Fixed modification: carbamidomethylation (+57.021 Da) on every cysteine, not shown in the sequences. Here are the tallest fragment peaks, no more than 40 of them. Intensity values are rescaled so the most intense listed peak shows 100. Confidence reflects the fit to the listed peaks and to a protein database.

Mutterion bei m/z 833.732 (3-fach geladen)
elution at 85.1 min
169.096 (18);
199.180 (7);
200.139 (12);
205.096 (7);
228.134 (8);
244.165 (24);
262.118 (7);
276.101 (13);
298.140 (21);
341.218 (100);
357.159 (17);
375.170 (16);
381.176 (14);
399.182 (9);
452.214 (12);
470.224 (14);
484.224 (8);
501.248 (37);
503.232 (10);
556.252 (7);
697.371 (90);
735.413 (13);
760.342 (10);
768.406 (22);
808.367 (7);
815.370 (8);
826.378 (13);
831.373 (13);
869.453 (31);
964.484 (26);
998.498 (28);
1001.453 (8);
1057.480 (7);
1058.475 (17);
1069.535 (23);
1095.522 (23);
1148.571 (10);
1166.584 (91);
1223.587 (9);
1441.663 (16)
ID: NLM(ox)QPSAGWGFGAPAETAPVCPPK
Confidence: almost certain, 99%
Other candidates: none
Explained intensity: 78%
Bonds covered: 15 of 23
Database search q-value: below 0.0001
Source protein: Uncharacterized protein (g.33576, A0A1B6GL70)
Precursor neutral mass: 2498.174 Da
Order not shown by the fragments: N1-L2, P5-G8, F11-A13, P19-V20, P23-K24
What each peak is: 169.096 internal AP; 200.139 a2; 205.096 internal GF; 228.134 b2; 244.165 y2; 262.118 internal GFG; 276.101 internal M(ox)Q; 298.140 internal PAE; 341.218 y3; 357.159 b3-H2O; 375.170 b3; 470.224 internal PAETA; 484.224 y4-NH3; 501.248 y4; 503.232 b4; 556.252 internal PSAGWG; 697.371 y6; 768.406 y7; 815.370 b8; 869.453 y8; 998.498 y9; 1001.453 b9; 1058.475 b10; 1069.535 y10; 1148.571 y11-H2O; 1166.584 y11
Further peaks fit a co-eluting peptide: LISMQMGGDLGQVYR [z=2] - 735.413 y6; 964.484 y9; 1095.522 y10; 1223.587 y11; 1441.663 y13

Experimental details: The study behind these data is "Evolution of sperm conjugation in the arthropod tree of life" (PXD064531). Recorded for this sample: organism: Cuerna striata; material: spermatostyles (pooled from several males); extract: SDS-PAGE gel slice, in-gel tryptic digest; fraction: gel slice 2. Proteins were cut into peptides with trypsin. Instrument = Orbitrap Fusion Lumos.